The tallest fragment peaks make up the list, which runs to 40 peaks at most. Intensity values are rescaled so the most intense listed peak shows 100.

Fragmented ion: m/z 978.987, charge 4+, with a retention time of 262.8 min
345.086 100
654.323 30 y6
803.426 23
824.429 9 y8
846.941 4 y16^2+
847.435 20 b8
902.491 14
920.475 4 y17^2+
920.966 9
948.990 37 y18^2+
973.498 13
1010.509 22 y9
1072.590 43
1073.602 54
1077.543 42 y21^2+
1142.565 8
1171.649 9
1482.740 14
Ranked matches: {"ESGQGFKLDYLSGFTEGTVGFGVDVQALWGIHLDGGR": "uncertain, 55%", "other": "uncertain, 45%"}

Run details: Sample species: Pseudomonas putida KT2440. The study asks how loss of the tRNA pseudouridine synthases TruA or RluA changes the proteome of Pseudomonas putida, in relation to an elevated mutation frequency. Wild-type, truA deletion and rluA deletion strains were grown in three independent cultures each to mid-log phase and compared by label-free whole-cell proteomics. Recorded for this sample: strain: PaW85 (KT2440 isogenic); material: whole cells; genotype: wild type; medium: M9 glucose + casamino acids; time: mid-log phase. The digesting enzyme was trypsin. The spectra were recorded on LTQ Orbitrap XL.